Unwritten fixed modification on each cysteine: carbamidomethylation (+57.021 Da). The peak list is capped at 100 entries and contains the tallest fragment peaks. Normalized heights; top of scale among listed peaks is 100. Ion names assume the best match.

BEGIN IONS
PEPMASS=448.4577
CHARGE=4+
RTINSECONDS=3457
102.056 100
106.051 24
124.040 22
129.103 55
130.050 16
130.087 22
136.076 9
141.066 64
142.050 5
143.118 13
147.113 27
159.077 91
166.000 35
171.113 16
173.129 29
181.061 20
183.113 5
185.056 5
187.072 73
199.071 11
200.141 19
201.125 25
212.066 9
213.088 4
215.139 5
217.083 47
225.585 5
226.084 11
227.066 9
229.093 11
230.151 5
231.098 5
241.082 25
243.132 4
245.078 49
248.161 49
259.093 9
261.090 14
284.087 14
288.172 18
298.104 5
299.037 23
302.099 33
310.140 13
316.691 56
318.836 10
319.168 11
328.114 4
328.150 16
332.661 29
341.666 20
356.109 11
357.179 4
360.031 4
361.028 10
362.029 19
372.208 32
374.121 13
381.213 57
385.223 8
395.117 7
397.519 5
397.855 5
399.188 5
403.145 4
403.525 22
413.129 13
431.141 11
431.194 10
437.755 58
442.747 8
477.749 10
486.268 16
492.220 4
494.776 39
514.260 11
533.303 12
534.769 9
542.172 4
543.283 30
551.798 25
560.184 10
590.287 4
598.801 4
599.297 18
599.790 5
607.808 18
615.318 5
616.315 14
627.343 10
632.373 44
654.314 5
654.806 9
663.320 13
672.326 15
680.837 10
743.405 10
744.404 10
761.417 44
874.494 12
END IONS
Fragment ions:
Imm-E 102.056
y1-H2O 129.103
y1-NH3 130.087
y1 147.113
a2 159.077
b2 187.072
internal ET-H2O 213.088
internal LE-CO 215.139
internal ED-CO 217.083
internal ED-H2O 227.066
internal NN 229.093
y2-H2O 230.151
internal ET 231.098
internal EE-H2O 241.082
internal LE 243.132
internal ED 245.078
y2 248.161
internal EE 259.093
b3-H2O 284.087
b3 302.099
y5(2+) 316.691
internal EDE-H2O 356.109
internal NLE 357.179
y6-H2O(2+) 372.208
internal EDE 374.121
y6(2+) 381.213
internal EVR 385.223
a4 403.145
b4-H2O 413.129
b4 431.141
y7(2+) 437.755
internal VRET 486.268
y8(2+) 494.776
internal EVRE 514.260
y4 533.303
b5-H2O 542.172
y9-NH3(2+) 543.283
y9(2+) 551.798
b5 560.184
y10-NH3(2+) 607.808
y10(2+) 616.315
y5 632.373
y11-NH3(2+) 672.326
y11(2+) 680.837
y6-H2O 743.405
y6 761.417
y7 874.494
Rank 1: GEDEEENNLEVRETK - 99%
Molecular formula: C71H115N21O33 | Calculated mass: 1789.7966 Da | Cleavages seen: 12 of 14 | From protein: Dolichyl-diphosphooligosaccharide--protein glycosyltransferase subunit 1 (RPN1, P04843) | Residues: 90-104 | Species: Homo sapiens | Order taken from the database: G1-E2, R12-E13

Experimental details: The sample material stems from Homo sapiens. Recorded for this sample: material: colorectal tissue, microdissected cells (FFPE); clinical group: normal mucosa. Digestion: trypsin. The data were collected using HCD fragmentation.